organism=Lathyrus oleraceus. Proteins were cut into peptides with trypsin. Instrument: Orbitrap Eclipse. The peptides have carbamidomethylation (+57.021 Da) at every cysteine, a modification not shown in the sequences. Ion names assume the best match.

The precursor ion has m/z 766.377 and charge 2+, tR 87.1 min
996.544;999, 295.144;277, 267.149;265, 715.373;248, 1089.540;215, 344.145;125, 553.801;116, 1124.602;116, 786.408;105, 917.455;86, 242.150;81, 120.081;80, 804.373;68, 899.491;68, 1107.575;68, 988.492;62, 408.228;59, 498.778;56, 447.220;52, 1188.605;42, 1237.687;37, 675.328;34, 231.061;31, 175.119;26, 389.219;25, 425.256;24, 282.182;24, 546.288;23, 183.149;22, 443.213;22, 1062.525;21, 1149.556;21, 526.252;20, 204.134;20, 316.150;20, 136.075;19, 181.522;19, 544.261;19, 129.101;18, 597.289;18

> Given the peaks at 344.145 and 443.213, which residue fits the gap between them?
A difference of 99.068 is observed; it matches valine (V), residue mass 99.068.

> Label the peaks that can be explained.
129.101: y1-H2O+
204.134: y2+
231.061: b2+
316.150: a3+
344.145: b3+
443.213: b4+
447.220: y4+
526.252: b5-H2O+
544.261: b5+
546.288: y5+
597.289: b6-H2O+
675.328: y6+
804.373: y7+
917.455: y8+
988.492: y9+
1089.540: y10+
1188.605: y11+

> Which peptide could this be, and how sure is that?
#1 DDLVTALEEVNEGK	99%
Another precursor seems to contribute: FFIQPLAPTEAAAR (2+), giving y1+ 175.119, b2+ 295.144, b3+ 408.228, y7+ 715.373, y8+ 786.408, y9+ 899.491, y10+ 996.544, y11+ 1124.602, y12+ 1237.687